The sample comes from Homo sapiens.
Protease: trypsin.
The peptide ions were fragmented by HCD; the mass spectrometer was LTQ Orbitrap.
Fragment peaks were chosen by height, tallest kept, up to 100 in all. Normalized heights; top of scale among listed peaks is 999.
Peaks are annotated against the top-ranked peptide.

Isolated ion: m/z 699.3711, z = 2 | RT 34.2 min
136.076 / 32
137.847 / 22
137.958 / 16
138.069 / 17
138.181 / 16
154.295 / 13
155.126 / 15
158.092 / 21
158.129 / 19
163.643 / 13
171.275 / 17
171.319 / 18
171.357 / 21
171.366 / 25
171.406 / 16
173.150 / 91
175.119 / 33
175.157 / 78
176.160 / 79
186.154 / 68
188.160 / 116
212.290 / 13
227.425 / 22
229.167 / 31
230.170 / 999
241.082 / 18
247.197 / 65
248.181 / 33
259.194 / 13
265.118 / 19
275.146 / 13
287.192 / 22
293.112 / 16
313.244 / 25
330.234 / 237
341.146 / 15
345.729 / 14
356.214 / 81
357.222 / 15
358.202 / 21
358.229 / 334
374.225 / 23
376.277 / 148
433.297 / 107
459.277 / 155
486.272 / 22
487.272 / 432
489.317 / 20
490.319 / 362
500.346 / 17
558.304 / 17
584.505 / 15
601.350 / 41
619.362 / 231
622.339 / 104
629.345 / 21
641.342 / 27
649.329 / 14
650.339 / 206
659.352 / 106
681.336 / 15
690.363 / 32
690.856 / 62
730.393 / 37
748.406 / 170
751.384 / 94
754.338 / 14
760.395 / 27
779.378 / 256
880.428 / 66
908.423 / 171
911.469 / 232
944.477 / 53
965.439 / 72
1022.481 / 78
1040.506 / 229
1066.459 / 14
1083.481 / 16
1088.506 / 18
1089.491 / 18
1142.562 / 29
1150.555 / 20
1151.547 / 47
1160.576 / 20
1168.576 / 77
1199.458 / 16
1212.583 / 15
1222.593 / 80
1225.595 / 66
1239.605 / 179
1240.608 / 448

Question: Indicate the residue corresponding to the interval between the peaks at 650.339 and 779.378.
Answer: With a residue mass of 129.043, glutamate (E) matches the gap of 129.039.

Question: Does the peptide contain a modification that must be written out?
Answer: Yes, it is modified: a TMT 6/10/11-plex tag on the N-terminus and a TMT 6/10/11-plex tag on K8.

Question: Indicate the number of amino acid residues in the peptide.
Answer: 8 residues in total.

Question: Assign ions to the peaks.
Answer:
* 376.28 = y(1)
* 433.30 = y(2)
* 490.32 = y(3)
* 619.36 = y(4)
* 748.41 = y(5)
* 911.47 = y(6)
* 1040.51 = y(7)
* 358.23 = b(1)
* 487.27 = b(2)
* 650.34 = b(3)
* 779.38 = b(4)
* 908.42 = b(5)
* 965.44 = b(6)
* 601.35 = y(4)-H2O
* 730.39 = y(5)-H2O
* 330.23 = a(1)
* 459.28 = a(2)
* 622.34 = a(3)
* 751.38 = a(4)
* 880.43 = a(5)
* 690.36 = precursor-H2O++
* 690.86 = precursor-NH3++
* 265.12 = internal EY-CO
* 293.11 = internal EY
* 136.08 = imm(Y)
* 230.17 = tag ion

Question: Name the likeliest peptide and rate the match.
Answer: (+229.16)-QEYEEGGK(+229.16) (99%)